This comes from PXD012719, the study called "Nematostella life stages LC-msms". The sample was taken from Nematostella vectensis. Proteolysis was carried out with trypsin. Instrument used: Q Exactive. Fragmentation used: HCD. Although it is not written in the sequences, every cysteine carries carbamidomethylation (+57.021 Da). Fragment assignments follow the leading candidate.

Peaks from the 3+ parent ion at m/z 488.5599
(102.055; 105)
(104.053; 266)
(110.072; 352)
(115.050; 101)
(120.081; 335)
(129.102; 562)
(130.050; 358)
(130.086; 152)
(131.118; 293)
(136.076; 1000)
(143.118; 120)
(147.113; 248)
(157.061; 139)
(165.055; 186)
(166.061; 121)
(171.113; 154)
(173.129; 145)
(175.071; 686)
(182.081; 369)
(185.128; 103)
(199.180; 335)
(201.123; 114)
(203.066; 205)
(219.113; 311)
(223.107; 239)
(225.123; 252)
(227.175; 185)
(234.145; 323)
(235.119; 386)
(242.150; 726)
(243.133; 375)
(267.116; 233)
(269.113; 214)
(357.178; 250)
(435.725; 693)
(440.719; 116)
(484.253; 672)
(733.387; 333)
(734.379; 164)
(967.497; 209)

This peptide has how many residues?
Peptide length = 12 residues.

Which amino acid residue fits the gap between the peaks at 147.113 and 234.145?
Gap of 87.032 observed, consistent with residue mass 87.032 for serine (S).

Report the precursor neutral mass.
The calculation (m/z − 1.00728) × 3 returns 1462.658 Da.

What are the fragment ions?
136.076 → Y immonium
435.725 → y7(2+)
175.071 → a2
484.253 → y8(2+)
129.102 → y1-18
235.119 → internal PH
110.072 → H immonium
733.387 → y6
234.145 → y2
104.053 → M immonium
147.113 → y1
967.497 → y8
203.066 → b2
130.086 → y1-17

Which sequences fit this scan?
DSYMPHWDVVSK [0.99]